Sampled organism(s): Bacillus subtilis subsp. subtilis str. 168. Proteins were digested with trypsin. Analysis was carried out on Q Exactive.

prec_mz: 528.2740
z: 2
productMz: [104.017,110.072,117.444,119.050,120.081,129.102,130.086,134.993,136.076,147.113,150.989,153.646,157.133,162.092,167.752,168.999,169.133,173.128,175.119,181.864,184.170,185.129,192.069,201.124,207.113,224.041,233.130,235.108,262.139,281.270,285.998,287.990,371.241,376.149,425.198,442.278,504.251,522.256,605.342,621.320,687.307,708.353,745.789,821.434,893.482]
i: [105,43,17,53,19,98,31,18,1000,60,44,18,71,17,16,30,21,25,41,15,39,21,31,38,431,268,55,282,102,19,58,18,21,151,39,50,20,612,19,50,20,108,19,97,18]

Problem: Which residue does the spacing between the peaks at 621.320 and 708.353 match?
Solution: The gap is 87.033, which matches serine (S), residue mass 87.032.

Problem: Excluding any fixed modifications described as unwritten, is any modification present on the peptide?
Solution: Nope.

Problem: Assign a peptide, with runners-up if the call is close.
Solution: YAISVPYDK
Match confidence: 99%

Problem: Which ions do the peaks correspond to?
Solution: 147.11 = y1, 262.14 = y2, 425.20 = y3, 522.26 = y4, 621.32 = y5, 708.35 = y6, 821.43 = y7, 235.11 = b2, 129.10 = y1-H2O, 130.09 = y1-NH3, 504.25 = y4-H2O, 207.11 = a2, 157.13 = internal AI-CO, 173.13 = internal IS-CO, 185.13 = internal AI, 201.12 = internal IS, 376.15 = internal PYD, 136.08 = imm. Y

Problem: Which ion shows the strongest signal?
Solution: The ion at m/z 136.076 is imm. Y, corresponding to the immonium ion of tyrosine.

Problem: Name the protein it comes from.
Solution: 2-oxoisovalerate dehydrogenase subunit alpha (bfmBAA, P37940), residues 185 to 193.

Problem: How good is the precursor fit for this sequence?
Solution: Error -0.1 ppm vs. calculated m/z 528.2740.

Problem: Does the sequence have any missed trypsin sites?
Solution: It has none.